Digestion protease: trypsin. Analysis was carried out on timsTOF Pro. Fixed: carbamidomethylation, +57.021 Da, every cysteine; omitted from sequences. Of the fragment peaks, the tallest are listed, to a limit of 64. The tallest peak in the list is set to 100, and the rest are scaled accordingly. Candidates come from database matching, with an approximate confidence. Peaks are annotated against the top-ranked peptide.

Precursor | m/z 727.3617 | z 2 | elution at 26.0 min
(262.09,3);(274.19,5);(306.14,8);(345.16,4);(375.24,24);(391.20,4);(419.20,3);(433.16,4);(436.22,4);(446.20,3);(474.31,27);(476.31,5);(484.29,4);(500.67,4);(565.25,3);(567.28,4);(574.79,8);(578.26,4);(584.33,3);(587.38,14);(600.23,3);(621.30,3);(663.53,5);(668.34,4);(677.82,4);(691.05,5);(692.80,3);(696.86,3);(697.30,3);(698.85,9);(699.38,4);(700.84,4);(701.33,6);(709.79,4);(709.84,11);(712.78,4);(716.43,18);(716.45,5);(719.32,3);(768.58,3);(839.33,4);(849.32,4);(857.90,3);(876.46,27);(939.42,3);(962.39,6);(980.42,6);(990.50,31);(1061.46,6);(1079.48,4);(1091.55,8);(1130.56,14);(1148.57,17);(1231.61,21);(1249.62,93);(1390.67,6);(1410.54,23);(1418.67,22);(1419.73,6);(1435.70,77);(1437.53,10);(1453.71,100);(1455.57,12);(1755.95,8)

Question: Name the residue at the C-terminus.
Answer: R, that is, arginine.

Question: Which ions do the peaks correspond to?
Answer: 274.19 y2, 375.24 y3, 474.31 y4, 587.38 y5, 716.43 y6, 876.46 y7, 990.50 y8, 1091.55 y9, 1148.57 y10, 574.79 y10^2, 1249.62 y11, 698.85 y12^2, 306.14 b3, 578.26 b6, 980.42 b9, 1079.48 b10, 1130.56 y10-18, 1231.61 y11-18, 345.16 b4-18, 446.20 b5-18, 849.32 b8-18, 962.39 b9-18, 1061.46 b10-18, 1453.71 parent

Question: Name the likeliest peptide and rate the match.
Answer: GFTGTNCEIVTVR (confidence 99%)

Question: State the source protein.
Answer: Coagulation factor IX (A0A8C7UG04, Oncorhynchus mykiss), residues 137 to 149; number of other genes with the same peptide: 1.